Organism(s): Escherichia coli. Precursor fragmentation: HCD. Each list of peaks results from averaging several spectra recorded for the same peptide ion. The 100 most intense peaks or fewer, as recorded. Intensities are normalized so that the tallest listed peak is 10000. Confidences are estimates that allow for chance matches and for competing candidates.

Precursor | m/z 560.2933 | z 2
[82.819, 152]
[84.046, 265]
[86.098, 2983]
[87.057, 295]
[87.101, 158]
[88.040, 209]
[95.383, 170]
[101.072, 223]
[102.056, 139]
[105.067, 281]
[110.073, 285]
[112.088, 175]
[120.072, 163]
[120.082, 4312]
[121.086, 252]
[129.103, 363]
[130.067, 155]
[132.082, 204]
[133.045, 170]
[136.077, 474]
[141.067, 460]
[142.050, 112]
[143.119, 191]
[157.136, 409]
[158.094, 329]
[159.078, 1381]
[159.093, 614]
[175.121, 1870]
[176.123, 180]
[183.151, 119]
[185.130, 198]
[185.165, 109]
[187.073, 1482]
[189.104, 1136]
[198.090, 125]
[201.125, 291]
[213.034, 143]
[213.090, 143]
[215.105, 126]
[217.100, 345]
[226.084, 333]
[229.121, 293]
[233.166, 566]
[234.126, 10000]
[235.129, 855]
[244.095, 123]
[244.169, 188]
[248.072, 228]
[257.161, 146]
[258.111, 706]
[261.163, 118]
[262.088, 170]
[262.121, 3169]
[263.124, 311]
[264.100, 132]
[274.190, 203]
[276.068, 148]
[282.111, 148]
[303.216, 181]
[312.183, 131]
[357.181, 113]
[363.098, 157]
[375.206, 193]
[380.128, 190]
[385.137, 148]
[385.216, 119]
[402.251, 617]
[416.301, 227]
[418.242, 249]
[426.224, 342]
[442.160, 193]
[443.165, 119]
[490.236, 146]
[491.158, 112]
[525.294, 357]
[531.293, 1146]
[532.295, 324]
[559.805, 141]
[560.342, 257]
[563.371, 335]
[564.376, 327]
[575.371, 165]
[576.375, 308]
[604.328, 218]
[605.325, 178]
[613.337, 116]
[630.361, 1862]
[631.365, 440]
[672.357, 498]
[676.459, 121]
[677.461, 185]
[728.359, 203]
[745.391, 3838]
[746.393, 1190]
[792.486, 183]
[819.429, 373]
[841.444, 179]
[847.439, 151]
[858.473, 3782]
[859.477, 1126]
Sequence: [+57.0215]-GFIDVEQVR (high, 99%)
Mods: carbamidomethylation on the N-terminus
Molecular formula: C49H78N14O16
Share of listed intensity explained: 72%
Bonds covered: 7 of 8
From protein: Glucose-1-phosphate thymidylyltransferase 1 (rfbA, P37744)
Taxon: Escherichia coli
Order taken from the database: G1-F2
Marked peaks: y1 +R at 175.121; y2 +V at 274.190; y3 +Q at 402.251; y4 +E at 531.293; y5 +V at 630.361; y6 +D at 745.391; y7 +I at 858.473; b2 +[+57.0215]-GF at 262.121; b3 +I at 375.206; b4 +D at 490.236; y1-NH3 at 158.094; y2-NH3 at 257.161; y5-NH3 at 613.337; y6-NH3 at 728.359; y7-NH3 at 841.444; a1 at 87.057; a2 at 234.126; int ID-CO at 201.125; int DV at 215.105; int ID at 229.121; int FI-CO at 233.166; int EQ at 258.111; int FI at 261.163; int VEQ at 357.181; immonium E-H2O at 84.046; immonium L/I at 86.098; immonium D at 88.040; immonium Q at 101.072; immonium E at 102.056; immonium R-NH3 at 112.088; immonium F at 120.082; immonium L/I+i at 87.101; immonium F+i at 121.086; y1+i at 176.123; a2+i at 235.129; b2+i at 263.124; y4+i at 532.295; y5+i at 631.365; y6+i at 746.393; y7+i at 859.477